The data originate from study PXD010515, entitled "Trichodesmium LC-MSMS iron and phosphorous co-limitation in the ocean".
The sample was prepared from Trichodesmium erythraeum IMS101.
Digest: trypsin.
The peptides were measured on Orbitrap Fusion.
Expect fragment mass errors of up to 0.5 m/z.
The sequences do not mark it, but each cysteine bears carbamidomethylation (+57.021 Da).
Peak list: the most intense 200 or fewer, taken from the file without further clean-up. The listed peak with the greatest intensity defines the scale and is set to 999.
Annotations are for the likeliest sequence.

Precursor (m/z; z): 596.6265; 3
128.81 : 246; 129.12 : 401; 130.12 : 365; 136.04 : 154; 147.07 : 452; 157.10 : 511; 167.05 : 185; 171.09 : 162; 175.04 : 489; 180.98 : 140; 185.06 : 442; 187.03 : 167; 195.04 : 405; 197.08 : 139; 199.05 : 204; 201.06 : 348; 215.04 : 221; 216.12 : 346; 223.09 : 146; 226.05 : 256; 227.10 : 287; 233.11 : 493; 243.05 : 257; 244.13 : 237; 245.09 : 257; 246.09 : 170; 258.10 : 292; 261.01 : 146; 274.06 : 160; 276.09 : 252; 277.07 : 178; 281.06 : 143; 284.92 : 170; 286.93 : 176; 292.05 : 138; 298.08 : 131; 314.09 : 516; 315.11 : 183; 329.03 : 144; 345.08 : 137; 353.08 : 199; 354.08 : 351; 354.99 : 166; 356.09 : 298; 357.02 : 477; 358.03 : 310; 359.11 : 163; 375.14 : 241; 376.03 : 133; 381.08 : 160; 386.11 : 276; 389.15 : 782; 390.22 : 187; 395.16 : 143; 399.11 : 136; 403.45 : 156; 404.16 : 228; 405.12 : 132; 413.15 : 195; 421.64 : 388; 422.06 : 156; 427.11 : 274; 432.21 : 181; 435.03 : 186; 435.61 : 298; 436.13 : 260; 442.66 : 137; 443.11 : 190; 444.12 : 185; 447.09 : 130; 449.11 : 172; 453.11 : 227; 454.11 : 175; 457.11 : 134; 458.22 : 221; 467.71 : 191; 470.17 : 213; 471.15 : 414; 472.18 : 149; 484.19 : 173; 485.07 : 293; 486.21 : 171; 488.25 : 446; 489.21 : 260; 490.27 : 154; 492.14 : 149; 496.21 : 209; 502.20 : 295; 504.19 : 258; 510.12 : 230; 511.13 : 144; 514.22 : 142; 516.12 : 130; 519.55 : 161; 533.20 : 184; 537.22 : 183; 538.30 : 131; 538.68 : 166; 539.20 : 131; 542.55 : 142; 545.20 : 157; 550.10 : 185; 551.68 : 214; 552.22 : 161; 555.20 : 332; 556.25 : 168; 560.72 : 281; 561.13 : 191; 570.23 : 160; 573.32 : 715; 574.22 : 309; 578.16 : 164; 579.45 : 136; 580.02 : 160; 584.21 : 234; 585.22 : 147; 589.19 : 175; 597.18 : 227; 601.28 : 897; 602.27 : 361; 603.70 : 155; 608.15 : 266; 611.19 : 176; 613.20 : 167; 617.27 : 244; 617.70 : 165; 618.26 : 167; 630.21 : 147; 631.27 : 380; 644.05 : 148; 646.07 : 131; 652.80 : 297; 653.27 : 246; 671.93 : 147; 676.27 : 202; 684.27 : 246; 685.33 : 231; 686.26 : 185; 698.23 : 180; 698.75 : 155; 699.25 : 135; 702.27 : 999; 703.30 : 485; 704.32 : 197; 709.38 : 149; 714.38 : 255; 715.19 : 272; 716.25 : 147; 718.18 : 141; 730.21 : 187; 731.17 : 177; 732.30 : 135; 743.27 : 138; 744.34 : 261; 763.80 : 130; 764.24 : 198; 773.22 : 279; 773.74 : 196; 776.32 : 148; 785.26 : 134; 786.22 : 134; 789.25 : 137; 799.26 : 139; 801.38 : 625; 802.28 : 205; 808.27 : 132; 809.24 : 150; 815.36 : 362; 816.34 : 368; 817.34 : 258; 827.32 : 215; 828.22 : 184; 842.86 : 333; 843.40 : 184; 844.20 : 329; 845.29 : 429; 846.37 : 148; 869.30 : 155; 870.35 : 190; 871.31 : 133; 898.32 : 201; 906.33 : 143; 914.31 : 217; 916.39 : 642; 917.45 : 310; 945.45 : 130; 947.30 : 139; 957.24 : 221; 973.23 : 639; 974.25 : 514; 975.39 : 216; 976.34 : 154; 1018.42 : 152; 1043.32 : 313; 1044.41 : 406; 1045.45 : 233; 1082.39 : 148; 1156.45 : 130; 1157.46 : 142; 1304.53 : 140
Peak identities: 129.12 = y1-H2O, 147.07 = y1, 195.04 = y3^2, 216.12 = a2, 226.05 = b2-H2O, 258.10 = y2-H2O, 276.09 = y2, 389.15 = y3, 390.22 = y3 M+1, 457.11 = b4, 502.20 = y4, 537.22 = y9^2, 573.32 = y5, 574.22 = y5 M+1, 608.15 = b10^2, 698.23 = b6-NH3, 702.27 = y6, 703.30 = y6 M+1, 715.19 = b6, 716.25 = b6 M+1, 744.34 = y12^2, 815.36 = y7, 844.20 = b7, 973.23 = b8
Sequence: NEGREEEEIEAILEK - 0.99
Precursor mass error: -0.5 ppm; Precursor neutral mass: 1786.858 Da; Stretches of unproven order: N1-G3